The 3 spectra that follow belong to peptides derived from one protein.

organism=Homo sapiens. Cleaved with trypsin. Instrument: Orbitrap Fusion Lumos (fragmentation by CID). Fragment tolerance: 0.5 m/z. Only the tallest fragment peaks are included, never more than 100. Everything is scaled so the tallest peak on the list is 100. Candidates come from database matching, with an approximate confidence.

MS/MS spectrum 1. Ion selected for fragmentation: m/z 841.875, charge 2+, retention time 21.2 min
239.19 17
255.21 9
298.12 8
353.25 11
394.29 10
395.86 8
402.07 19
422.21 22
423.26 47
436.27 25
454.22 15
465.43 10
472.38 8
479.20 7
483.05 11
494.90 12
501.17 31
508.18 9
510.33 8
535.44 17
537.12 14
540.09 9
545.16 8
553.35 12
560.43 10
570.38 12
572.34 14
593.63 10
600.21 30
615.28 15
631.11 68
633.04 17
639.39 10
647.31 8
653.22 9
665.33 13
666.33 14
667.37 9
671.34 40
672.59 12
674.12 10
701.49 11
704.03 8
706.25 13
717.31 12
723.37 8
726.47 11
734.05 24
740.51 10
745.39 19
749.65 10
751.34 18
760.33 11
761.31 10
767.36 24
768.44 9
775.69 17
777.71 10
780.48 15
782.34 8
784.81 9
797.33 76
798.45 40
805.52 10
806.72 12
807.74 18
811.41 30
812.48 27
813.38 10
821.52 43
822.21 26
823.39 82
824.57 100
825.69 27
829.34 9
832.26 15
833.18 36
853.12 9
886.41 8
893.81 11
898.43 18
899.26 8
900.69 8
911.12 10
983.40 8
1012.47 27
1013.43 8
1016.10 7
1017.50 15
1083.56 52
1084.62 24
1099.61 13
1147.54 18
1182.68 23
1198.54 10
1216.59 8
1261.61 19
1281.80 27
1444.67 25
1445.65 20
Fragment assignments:
797.33 → y6
1083.56 → y9
671.34 → b6
798.45 → y6 M+1
833.18 → p-H2O^2+
501.17 → b4
600.21 → b5
1012.47 → y8
1281.80 → y11
1444.67 → y12
767.36 → b7-H2O
1084.62 → y9 M+1
1182.68 → y10
422.21 → y3
1445.65 → y12 M+1
1261.61 → b11
402.07 → b3
898.43 → y7
239.19 → b2
1017.50 → b9
572.34 → a5
537.12 → y4
666.33 → y5
653.22 → b6-H2O
768.44 → b7-H2O M+1
899.26 → y7 M+1
782.34 → y13-H2O^2+
886.41 → b8
1013.43 → y8 M+1
Peptide call: THM(diox)VVANTMEDFQK (90%)

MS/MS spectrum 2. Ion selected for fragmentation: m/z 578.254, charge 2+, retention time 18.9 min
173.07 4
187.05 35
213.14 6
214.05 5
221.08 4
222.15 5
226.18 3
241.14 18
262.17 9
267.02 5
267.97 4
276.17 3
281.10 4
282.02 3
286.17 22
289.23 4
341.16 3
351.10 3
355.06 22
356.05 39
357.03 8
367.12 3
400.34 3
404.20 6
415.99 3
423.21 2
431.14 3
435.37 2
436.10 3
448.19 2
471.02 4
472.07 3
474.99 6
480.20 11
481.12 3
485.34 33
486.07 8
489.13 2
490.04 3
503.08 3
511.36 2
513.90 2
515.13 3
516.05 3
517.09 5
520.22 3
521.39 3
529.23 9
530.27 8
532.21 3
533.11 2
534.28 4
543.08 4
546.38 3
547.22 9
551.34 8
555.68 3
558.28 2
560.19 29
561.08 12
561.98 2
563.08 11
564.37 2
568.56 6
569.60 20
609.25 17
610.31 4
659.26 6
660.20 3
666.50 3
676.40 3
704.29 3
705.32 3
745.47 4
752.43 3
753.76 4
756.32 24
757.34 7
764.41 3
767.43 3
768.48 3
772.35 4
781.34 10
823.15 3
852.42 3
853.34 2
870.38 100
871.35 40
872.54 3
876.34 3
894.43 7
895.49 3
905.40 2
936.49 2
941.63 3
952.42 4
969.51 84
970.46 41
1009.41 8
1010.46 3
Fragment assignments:
870.38 → y6
969.51 → y7
970.46 → y7 M+1
871.35 → y6 M+1
187.05 → b2
485.34 → y7^2+
756.32 → y5
286.17 → b3
609.25 → y4
480.20 → y3
262.17 → y2
529.23 → b5-H2O
547.22 → b5
1009.41 → b8
894.43 → b7
757.34 → y5 M+1
659.26 → b6-NH3
610.31 → y4 M+1
952.42 → y7-NH3
1010.46 → b8 M+1
676.40 → b6
481.12 → y3 M+1
876.34 → b7-H2O
895.49 → b7 M+1
660.20 → b6-NH3 M+1
Peptide call: SVVNM(ox)EW(diox)DK (90%)

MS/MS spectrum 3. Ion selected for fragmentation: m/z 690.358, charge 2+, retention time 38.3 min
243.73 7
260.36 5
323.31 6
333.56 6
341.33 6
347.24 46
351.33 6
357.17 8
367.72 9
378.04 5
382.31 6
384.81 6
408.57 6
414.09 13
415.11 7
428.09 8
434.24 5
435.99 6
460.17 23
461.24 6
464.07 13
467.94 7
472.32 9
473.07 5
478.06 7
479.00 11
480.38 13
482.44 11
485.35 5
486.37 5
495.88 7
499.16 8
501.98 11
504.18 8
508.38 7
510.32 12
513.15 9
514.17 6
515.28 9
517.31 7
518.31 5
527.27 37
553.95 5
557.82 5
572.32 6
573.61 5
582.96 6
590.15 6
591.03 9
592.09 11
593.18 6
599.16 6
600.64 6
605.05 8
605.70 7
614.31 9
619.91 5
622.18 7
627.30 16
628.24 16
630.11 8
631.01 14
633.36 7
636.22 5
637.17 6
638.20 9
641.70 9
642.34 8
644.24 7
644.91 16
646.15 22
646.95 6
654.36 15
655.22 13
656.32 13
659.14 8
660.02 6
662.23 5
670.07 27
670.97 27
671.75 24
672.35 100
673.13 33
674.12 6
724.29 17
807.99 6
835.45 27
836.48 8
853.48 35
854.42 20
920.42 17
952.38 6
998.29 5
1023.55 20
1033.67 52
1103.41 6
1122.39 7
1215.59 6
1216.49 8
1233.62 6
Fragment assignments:
1033.67 → b9
347.24 → y3
527.27 → b5
853.48 → y7
835.45 → y7-H2O
854.42 → y7 M+1
1023.55 → y9
724.29 → y6
920.42 → b8
656.32 → b6
510.32 → b5-NH3
836.48 → y7-H2O M+1
1216.49 → b11-NH3
428.09 → b4
357.17 → b3
1103.41 → b10-NH3
1233.62 → b11
1215.59 → b11-H2O
Peptide call: INEAVEC(triox)LLSLK (90%)

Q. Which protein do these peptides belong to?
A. Bifunctional glutamate/proline--tRNA ligase (EPRS1, P07814).